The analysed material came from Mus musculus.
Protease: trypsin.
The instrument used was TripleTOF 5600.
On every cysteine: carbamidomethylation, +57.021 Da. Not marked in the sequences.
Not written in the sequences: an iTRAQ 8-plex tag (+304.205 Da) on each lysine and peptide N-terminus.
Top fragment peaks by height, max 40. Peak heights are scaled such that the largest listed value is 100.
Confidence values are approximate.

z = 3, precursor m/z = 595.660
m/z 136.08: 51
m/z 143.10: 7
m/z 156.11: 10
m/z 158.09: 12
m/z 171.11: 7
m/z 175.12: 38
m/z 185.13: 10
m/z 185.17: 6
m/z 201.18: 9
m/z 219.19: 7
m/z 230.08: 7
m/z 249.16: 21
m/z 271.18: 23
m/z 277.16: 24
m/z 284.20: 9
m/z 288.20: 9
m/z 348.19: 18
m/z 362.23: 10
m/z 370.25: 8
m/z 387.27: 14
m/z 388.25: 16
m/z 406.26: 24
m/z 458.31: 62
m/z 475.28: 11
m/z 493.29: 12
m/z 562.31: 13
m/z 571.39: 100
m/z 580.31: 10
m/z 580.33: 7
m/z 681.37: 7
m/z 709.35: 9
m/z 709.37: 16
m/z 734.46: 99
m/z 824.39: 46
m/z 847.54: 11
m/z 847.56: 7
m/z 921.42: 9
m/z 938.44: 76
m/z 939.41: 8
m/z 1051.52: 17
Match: TSSEDNLYLAVLR, near certain, 99%
PTMs: only the fixed ones
Chemical formula: C71[13C]7H129N20[15N]O26
Calculated mass: 1783.9623 Da
Matched intensity: 88%
Cleavages seen: 12 of 12
Source protein: Isoform PLEC-1A of Plectin (Plec, Q9QXS1-3)
Residues: 19-31
Precursor neutral mass: 1783.958 Da
Order not shown by the fragments: none
Labelled peaks:
571.39,y5+
734.46,y6+
938.44,b6+
458.31,y4+
136.08,imm(Y)
824.39,b5+
175.12,y1+
277.16,int. LY
406.26,b1+
271.18,y2-NH3+
249.16,int. LY-CO
348.19,int. YLA
1051.52,b7+
709.37,b4+
387.27,y3+
562.31,b3-H2O+
493.29,b2+
158.09,y1-NH3+
475.28,b2-H2O+
847.54,y7+
185.13,int. LA
921.42,b6-NH3+
288.20,y2+
284.20,int. LAV
370.25,y3-NH3+
580.33,b3+
230.08,int. DN
171.11,int. AV
681.37,y12-H2O++